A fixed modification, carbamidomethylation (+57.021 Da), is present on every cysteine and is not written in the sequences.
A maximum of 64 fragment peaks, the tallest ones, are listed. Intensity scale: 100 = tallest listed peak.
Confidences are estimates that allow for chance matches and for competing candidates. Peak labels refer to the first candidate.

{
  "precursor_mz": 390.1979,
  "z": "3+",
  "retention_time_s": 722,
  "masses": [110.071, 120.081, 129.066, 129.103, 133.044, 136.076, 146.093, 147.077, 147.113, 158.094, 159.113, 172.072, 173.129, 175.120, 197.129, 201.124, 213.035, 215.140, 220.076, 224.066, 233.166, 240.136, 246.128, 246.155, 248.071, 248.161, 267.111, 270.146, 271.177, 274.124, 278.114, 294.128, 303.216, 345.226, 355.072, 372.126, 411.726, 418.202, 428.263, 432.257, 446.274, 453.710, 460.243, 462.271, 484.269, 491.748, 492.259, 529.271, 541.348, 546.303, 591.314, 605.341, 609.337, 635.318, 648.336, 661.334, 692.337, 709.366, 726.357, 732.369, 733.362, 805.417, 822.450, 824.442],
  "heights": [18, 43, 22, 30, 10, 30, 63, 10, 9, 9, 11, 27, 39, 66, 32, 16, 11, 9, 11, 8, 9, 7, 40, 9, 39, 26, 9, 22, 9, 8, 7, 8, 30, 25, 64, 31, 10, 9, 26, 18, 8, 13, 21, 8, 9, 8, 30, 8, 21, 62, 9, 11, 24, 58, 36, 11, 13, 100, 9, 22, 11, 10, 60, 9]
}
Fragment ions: C(cam) immonium 133.044, Y immonium 136.076, y1-NH3 158.094, a2 159.113, y1 175.120, y2 303.216, y6++ 411.726, y3 432.257, y7++ 491.748, y4-NH3 529.271, y4 546.303, y5-NH3 692.337, y5 709.366, y6-NH3 805.417, y6 822.450
Best candidate: VSCLYNEKR
Est. probability: 99%
Modified residues: only the fixed ones
Molecular formula: C49H81N15O16S
Calculated mass: 1167.5706 Da
Organism: Homo sapiens
Order not fixed by the main ion series: V1-S2

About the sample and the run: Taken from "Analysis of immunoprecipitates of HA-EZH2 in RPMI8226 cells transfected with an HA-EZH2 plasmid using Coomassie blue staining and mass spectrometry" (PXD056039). Taxonomy: Homo sapiens. Sample details: strain: RPMI8226; material: myeloma cell line immunoprecipitate; genotype: transfected with HA-EZH2 plasmid; treatment: anti-HA immunoprecipitation (bait HA-EZH2); extract: anti-HA immunoprecipitate, SDS-PAGE gel band, trypsin digest. Enzymatic digestion was performed using trypsin. The mass spectrometer used was LTQ Orbitrap, with HCD as the fragmentation method.